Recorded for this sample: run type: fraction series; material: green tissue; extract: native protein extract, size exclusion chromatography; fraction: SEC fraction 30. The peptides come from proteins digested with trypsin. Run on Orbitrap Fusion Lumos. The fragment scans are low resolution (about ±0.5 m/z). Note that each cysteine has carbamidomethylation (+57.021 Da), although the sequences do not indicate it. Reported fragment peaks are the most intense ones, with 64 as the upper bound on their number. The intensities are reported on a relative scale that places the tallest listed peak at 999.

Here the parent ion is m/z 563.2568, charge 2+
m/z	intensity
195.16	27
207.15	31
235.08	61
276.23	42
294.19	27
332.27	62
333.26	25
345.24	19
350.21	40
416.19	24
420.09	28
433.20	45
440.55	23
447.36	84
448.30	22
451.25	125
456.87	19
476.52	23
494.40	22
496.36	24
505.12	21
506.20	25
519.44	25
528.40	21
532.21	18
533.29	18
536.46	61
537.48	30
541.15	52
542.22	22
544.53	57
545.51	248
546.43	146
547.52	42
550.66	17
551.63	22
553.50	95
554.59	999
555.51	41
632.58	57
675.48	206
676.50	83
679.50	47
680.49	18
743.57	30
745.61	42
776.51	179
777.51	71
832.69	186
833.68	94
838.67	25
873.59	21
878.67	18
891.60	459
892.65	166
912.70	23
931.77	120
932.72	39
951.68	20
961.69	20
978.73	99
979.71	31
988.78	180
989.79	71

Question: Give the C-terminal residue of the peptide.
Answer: K, lysine.

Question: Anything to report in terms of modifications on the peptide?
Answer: No modifications to list.

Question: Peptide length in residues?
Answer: Residue count: 10.

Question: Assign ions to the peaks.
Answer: 447.36 (y(4)), 675.48 (y(6) +ID), 776.51 (y(7) +T), 891.60 (y(8) +D), 978.73 (y(9) +S), 350.21 (b(3) +FSD), 451.25 (b(4) +T), 679.50 (b(6) +ID), 873.59 (y(8)-H2O), 433.20 (b(4)-H2O), 207.15 (a(2)), 554.59 (precursor-H2O^2), 448.30 (y(4) M+1), 676.50 (y(6) M+1), 680.49 (b(6) M+1), 777.51 (y(7) M+1), 892.65 (y(8) M+1)

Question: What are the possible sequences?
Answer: FSDTIDDNAK (confident, 99%)

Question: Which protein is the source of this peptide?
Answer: PsbP C-terminal domain-containing protein (SELMODRAFT_121443, D8SNQ2), residues 71 to 80.

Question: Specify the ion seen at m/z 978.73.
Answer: At m/z 978.73 the ion is y(9), which denotes the last 9 residues (SDTIDDNAK), charge 1+.